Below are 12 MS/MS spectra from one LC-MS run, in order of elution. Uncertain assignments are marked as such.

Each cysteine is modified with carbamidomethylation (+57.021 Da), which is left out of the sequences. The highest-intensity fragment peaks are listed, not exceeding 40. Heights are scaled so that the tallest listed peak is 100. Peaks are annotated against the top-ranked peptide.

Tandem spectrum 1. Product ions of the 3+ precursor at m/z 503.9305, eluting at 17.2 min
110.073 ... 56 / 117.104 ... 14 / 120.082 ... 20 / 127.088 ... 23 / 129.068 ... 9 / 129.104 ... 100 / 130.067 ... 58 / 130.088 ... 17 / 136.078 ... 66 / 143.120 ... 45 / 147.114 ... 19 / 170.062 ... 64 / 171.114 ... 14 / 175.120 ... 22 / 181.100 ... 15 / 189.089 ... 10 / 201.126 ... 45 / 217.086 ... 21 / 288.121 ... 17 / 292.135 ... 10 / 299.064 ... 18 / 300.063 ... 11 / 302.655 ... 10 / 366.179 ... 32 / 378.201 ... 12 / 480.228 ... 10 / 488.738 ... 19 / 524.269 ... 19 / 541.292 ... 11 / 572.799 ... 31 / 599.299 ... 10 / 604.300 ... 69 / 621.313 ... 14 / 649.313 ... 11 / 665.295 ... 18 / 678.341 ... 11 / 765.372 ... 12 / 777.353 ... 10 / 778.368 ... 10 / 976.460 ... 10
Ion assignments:
- y1, 147.114
- y4, 378.201
- y6, 604.300
- y6(2+), 302.655
- y10(2+), 524.269
- y11(2+), 572.799
- b3, 366.179
- b6, 665.295
- b7, 778.368
- y1-18, 129.104
- y1-17, 130.088
- a2, 201.126
- immonium H, 110.073
Plausible peptides:
* DIHPSDLKPESGSK - high, 99%
Calculated monoisotopic mass: 1508.7471 Da
Precursor mass error: +14.9 ppm
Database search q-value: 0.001
Protein's organism: Homo sapiens
Stretches of unproven order: D1-H3, S5-D6, P9-E10, S11-S13

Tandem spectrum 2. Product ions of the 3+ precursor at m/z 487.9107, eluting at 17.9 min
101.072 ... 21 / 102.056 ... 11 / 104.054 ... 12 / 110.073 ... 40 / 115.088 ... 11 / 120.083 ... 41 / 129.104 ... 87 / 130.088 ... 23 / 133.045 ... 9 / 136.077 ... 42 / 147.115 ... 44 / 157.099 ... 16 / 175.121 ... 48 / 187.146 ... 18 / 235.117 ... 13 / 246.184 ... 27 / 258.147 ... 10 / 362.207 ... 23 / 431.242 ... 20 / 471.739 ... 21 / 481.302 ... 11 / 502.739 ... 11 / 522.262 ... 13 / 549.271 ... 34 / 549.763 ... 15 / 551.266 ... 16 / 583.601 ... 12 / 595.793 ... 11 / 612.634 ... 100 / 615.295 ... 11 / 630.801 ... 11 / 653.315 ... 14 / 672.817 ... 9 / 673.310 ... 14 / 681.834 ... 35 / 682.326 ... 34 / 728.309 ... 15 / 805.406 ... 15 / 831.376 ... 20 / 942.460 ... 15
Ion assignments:
- y1, 147.115
- y3, 362.207
- y7, 805.406
- y8, 942.460
- y8(2+), 471.739
- y9(2+), 522.262
- y10(2+), 595.793
- y11(2+), 653.315
- y12(2+), 681.834
- b2, 157.099
- y1-17, 130.088
- y2-17, 258.147
- y12-18(2+), 672.817
- y12-17(2+), 673.310
- a2, 129.104
- immonium Q, 101.072
- immonium H, 110.073
- immonium F, 120.083
Plausible peptides:
* VGDFTHDQSISQK - high, 99%
Calculated monoisotopic mass: 1460.6896 Da
Precursor mass error: +14.1 ppm
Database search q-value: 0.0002
Protein's organism: Homo sapiens
Stretches of unproven order: D7-I10, S11-Q12

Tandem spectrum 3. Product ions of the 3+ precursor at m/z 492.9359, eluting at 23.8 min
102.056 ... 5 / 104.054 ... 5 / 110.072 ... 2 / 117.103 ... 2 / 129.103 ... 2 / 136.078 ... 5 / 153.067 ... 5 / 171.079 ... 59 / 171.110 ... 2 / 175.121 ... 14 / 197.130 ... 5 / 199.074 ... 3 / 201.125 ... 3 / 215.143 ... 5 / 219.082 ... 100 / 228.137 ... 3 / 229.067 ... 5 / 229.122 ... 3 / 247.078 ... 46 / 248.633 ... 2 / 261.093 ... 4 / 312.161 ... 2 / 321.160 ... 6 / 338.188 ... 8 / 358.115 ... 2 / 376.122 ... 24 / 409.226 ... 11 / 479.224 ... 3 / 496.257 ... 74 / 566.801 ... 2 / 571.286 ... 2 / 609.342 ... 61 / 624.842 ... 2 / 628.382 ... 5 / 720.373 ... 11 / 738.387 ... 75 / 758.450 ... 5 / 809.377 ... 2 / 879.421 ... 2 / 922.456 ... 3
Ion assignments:
- y1, 175.121
- y4, 571.286
- y6, 809.377
- y7, 922.456
- y10(2+), 624.842
- b2, 229.122
- y9-17(2+), 566.801
- a2, 201.125
- immonium M, 104.054
- immonium H, 110.072
Plausible peptides:
* IDVQVITHHMQR - very low, 35%
* other - medium, 65%

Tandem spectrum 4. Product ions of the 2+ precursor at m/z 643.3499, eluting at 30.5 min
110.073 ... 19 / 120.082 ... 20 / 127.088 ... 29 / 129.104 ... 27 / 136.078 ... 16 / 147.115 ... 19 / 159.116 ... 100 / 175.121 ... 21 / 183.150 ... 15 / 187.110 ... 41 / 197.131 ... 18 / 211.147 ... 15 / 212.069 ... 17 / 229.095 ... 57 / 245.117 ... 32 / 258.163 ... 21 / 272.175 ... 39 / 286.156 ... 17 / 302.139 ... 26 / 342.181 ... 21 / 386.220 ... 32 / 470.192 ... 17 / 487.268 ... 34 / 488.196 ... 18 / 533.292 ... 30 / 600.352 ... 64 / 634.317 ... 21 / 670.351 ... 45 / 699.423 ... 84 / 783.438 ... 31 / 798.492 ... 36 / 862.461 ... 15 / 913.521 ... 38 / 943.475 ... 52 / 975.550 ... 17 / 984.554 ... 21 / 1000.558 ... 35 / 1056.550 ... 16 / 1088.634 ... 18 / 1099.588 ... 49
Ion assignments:
- y1, 175.121
- y2, 272.175
- y3, 386.220
- y4, 487.268
- y5, 600.352
- y6, 699.423
- y7, 798.492
- y8, 913.521
- y9, 984.554
- y10, 1099.588
- b2, 187.110
- b3, 302.139
- b5-18, 470.192
- a2, 159.116
Plausible peptides:
* SVDADVVLTNPR - high, 99%
Calculated monoisotopic mass: 1284.6674 Da
Precursor mass error: +13.9 ppm
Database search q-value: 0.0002
Protein's organism: Homo sapiens
Stretches of unproven order: S1-V2

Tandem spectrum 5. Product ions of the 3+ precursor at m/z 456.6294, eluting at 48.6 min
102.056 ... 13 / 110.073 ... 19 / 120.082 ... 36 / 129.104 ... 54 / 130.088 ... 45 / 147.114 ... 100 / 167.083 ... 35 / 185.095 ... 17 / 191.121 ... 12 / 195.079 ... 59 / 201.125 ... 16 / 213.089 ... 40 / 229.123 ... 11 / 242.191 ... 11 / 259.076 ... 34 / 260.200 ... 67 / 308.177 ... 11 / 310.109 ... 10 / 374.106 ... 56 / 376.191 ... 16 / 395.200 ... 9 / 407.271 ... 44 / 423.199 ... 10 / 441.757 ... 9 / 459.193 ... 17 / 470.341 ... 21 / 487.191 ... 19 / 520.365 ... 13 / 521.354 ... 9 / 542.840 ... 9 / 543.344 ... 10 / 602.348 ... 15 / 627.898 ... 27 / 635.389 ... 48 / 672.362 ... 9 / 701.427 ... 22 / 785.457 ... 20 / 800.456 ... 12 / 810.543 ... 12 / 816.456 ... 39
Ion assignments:
- y1, 147.114
- y2, 260.200
- y4, 470.341
- y8, 810.543
- y10(2+), 542.840
- y12(2+), 627.898
- b6(2+), 308.177
- b7, 672.362
- b8, 785.457
- y1-18, 129.104
- y1-17, 130.088
- y2-18, 242.191
- immonium H, 110.073
- y10(2+)+i, 543.344
Plausible peptides:
* IGIHHGGLLPILK - high, 99%
Calculated monoisotopic mass: 1366.8449 Da
Precursor mass error: +15.7 ppm
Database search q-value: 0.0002
Protein's organism: Homo sapiens
Stretches of unproven order: G2-I3, P10-I11

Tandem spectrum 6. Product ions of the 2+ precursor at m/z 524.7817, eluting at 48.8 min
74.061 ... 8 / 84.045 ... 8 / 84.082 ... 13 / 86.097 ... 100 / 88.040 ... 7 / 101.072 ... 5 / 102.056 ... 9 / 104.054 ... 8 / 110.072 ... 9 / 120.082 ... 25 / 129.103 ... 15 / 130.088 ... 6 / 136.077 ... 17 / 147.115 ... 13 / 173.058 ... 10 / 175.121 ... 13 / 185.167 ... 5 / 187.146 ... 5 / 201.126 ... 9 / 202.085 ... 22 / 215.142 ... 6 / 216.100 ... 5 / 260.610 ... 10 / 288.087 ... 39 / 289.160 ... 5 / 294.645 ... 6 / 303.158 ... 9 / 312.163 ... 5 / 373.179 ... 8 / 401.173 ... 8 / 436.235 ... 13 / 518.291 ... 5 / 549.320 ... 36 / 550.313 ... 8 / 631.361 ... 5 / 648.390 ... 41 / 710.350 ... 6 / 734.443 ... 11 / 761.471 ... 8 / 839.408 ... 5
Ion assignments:
- y1, 175.121
- y3, 436.235
- y4, 549.320
- y5, 648.390
- y6, 761.471
- b2, 173.058
- b3, 288.087
- b4, 401.173
- y5-17, 631.361
- a1, 88.040
- a4, 373.179
- immonium L/I, 86.097
- immonium F, 120.082
Plausible peptides:
* DGDIVIFNR - high, 99%
Calculated monoisotopic mass: 1047.5349 Da
Precursor mass error: +13.3 ppm
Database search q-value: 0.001
Protein's organism: Homo sapiens
Stretches of unproven order: D1-G2, F7-N8

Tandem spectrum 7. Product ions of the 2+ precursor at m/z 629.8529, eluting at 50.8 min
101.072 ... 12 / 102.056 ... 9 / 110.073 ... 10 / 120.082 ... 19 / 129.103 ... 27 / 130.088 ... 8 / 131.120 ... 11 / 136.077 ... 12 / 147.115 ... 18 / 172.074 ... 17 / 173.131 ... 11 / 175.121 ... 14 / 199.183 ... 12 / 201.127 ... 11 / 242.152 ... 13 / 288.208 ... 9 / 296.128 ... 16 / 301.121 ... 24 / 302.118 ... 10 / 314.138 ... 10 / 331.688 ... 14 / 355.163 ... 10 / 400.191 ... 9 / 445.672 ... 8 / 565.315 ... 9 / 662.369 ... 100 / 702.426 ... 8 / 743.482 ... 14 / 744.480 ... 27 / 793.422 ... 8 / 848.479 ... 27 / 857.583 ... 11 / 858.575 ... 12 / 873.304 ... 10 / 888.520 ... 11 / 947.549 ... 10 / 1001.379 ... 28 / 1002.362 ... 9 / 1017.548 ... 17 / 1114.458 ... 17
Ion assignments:
- y1, 147.115
- y6, 702.426
- y8, 1017.548
- b2, 242.152
- y1-18, 129.103
- y1-17, 130.088
- immonium Q, 101.072
- immonium E, 102.056
Plausible peptides:
* IQEWNLTNIK - low, 55%
* other - low, 45%

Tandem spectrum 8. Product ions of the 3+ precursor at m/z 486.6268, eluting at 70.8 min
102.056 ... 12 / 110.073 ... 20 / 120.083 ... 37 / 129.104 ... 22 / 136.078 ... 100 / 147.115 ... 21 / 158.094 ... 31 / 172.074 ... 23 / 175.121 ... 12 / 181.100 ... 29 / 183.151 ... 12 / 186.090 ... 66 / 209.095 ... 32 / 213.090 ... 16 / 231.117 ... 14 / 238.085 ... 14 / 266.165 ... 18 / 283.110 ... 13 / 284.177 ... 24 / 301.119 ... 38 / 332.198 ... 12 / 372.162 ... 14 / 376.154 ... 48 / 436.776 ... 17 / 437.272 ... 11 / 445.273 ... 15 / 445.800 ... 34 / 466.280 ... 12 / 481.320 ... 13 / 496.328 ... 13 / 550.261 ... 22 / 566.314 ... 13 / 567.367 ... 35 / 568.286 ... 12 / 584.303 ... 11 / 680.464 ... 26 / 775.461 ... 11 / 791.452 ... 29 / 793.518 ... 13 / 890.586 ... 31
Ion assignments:
- y1, 147.115
- y2, 284.177
- y4, 496.328
- y5, 567.367
- y6, 680.464
- y7, 793.518
- y8, 890.586
- y8(2+), 445.800
- y9(2+), 481.320
- b6, 568.286
- y1-18, 129.104
- y2-18, 266.165
- b2-18, 209.095
- b6-18, 550.261
- a1, 102.056
- immonium H, 110.073
Plausible peptides:
* EPVGNAPLLALVHK - high, 99%
Calculated monoisotopic mass: 1456.8402 Da
Precursor mass error: +12.6 ppm
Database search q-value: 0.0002
Protein's organism: Homo sapiens
Stretches of unproven order: E1-N5, L11-V12

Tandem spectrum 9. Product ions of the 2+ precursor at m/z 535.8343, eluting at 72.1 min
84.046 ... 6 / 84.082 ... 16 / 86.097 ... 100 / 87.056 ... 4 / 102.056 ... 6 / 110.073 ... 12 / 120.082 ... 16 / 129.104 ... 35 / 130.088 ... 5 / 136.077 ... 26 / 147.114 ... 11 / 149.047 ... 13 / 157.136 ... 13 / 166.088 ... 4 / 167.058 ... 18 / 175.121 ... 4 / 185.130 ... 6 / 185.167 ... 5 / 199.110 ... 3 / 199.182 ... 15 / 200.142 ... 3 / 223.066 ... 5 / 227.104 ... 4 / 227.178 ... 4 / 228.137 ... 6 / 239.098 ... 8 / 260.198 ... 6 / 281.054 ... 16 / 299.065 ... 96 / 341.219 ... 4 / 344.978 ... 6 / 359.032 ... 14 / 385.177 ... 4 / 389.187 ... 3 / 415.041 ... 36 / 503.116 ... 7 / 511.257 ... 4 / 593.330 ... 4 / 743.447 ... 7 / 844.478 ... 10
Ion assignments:
- y1, 147.114
- y2, 260.198
- y7, 844.478
- b2, 227.178
- b3, 341.219
- y1-18, 129.104
- y1-17, 130.088
- a2, 199.182
- immonium E-18, 84.046
- immonium K-17, 84.082
- immonium L/I, 86.097
- immonium N, 87.056
- immonium E, 102.056
Plausible peptides:
* LLNVELELK - low, 40%
* other - low, 60%

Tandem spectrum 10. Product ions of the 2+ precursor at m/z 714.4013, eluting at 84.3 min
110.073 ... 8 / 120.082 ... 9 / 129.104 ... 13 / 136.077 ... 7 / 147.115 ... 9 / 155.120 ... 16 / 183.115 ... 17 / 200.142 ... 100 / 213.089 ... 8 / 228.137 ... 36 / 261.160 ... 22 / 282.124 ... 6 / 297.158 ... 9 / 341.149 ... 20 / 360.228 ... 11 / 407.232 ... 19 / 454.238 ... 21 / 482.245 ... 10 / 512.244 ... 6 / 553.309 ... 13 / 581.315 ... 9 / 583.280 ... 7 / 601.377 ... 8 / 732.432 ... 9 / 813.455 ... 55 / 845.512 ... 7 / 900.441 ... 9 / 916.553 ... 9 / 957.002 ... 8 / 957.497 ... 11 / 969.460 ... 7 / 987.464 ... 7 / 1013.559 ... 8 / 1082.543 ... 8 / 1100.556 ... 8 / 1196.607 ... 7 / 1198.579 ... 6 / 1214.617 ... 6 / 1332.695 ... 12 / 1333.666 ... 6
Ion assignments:
- y1, 147.115
- y8, 732.432
- y9, 845.512
- y10, 916.553
- b2, 213.089
- b5, 512.244
- b6, 583.280
- y1-18, 129.104
Plausible peptides:
* DPEGLALGAVIASSK - fairly high, 90%
Calculated monoisotopic mass: 1426.7668 Da
Precursor mass error: +14.9 ppm
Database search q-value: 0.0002
Protein's organism: Homo sapiens
Stretches of unproven order: D1-P2, E3-L5, G8-S14

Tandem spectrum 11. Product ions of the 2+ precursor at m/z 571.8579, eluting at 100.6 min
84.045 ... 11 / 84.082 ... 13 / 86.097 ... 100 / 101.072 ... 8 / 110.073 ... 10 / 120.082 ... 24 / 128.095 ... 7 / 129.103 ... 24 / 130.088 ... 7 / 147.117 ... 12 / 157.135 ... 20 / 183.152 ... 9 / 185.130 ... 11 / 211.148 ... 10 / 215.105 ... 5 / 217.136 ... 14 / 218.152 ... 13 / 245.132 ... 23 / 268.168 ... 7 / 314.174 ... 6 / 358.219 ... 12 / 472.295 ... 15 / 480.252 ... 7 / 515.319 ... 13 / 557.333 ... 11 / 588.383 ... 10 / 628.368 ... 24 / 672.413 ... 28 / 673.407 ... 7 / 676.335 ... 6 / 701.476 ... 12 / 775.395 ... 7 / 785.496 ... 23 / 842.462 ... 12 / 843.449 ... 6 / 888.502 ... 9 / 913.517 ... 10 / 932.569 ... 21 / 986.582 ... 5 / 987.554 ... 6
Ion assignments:
- y4, 472.295
- y6, 672.413
- y7, 785.496
- y8, 932.569
- y9(2+), 515.319
- b2, 211.148
- b3, 358.219
- y2-17, 245.132
- a2, 183.152
- immonium L/I, 86.097
- immonium F, 120.082
Plausible peptides:
* IPFITVPLSR - medium, 80%
* other - very low, 20%

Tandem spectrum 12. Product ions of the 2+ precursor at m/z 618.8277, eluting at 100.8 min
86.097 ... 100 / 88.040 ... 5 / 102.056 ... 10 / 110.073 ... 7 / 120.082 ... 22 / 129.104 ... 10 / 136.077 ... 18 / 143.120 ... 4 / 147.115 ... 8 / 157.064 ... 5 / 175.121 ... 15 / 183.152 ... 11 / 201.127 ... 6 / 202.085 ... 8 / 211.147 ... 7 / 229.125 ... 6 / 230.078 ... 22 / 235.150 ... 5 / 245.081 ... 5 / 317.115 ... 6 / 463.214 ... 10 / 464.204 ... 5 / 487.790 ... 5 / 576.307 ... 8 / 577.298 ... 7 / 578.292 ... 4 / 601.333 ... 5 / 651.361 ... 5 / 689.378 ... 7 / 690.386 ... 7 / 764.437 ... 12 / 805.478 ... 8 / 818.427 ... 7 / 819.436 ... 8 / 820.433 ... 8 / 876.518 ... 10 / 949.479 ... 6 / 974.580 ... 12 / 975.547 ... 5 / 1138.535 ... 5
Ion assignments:
- y1, 147.115
- y7, 805.478
- y8, 876.518
- b2, 230.078
- y1-18, 129.104
- a1, 88.040
- a2, 202.085
- immonium L/I, 86.097
- immonium E, 102.056
- immonium F, 120.082
Plausible peptides:
* DNMAELFAVVK - medium, 65%
* other - very low, 35%

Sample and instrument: The sample analysed here came from Homo sapiens. The sample: strain: HK-2; material: cells; treatment: sodium oxalate. Proteins were subjected to digestion with trypsin. Data were collected with HCD fragmentation on Q Exactive.